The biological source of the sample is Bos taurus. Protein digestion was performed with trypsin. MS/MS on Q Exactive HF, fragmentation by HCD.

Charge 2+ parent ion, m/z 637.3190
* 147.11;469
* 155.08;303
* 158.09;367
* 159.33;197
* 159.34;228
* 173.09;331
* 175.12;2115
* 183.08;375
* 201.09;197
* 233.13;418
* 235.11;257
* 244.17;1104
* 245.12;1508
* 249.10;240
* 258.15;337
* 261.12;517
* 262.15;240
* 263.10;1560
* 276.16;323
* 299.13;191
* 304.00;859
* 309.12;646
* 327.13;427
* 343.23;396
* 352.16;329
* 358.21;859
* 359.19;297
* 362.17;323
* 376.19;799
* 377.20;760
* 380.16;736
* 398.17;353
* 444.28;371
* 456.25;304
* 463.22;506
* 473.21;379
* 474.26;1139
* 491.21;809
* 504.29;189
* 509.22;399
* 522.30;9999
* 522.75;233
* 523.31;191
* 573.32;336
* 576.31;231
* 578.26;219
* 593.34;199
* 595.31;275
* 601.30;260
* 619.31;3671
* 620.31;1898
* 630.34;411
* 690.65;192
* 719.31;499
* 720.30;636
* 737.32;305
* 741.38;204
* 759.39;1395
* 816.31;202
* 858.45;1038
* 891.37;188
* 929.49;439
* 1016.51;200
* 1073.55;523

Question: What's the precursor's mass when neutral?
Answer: Neutral mass = 2 × (m/z − 1.00728) = 1272.623 Da.

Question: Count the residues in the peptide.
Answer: It contains 13 residues.

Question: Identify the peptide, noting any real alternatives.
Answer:
1. EAGSAVEADTPVK	confident, 99%

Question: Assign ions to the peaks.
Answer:
147.11  y1
343.23  y3
444.28  y4
630.34  y6
759.39  y7
858.45  y8
929.49  y9
1016.51  y10
1073.55  y11
201.09  b2
741.38  y7-H2O
456.25  y9-H2O(2+)
183.08  b2-H2O
327.13  b4-H2O
398.17  b5-H2O
173.09  a2

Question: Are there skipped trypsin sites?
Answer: It has none.

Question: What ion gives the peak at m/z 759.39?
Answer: Peak m/z 759.39 -> y7: the last 7 residues (EADTPVK), charge 1+.